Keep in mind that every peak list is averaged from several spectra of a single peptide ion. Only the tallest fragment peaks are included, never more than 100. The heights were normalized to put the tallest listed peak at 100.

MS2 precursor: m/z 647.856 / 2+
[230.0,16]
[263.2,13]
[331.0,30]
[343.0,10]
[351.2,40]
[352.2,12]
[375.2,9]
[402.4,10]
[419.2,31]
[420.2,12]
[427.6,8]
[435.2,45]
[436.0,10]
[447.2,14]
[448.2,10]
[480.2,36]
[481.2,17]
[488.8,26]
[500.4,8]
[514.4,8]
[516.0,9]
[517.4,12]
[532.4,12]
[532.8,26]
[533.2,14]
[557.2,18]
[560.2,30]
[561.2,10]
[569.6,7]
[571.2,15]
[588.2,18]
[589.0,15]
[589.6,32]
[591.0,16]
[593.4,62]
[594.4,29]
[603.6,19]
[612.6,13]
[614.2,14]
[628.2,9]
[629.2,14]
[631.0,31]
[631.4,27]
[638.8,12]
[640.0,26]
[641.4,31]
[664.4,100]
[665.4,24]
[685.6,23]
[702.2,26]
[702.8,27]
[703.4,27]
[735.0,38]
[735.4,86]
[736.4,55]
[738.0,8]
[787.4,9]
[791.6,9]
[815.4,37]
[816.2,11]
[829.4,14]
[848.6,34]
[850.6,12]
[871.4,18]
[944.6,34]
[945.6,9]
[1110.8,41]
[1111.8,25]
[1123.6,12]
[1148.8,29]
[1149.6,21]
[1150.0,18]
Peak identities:
m/z 351.2: y3+ +GFK
m/z 480.2: y4+ +E
m/z 593.4: y5+ +L
m/z 664.4: y6+ +A
m/z 735.4: y7+ +A
m/z 848.6: y8+ +L
m/z 1110.8: y10+ +DF
m/z 447.2: b4+
m/z 560.2: b5+ +L
m/z 631.4: b6+ +A
m/z 815.4: b8+ +AL
m/z 944.6: b9+ +E
m/z 1148.8: b11+ +GF
m/z 532.4: a5+
m/z 638.8: p-H2O++
m/z 352.2: y3+ M+1
m/z 561.2: b5+ M+1
m/z 594.4: y5+ M+1
m/z 665.4: y6+ M+1
m/z 945.6: b9+ M+1
m/z 1111.8: y10+ M+1
Suggested sequence: IADFLAALEGFK - near certain, 99%
Bonds covered: 8 of 11

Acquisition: In terms of species, the sample is from Danio rerio. Fragment ions were generated by CID. Fragment tolerance: 0.5 m/z.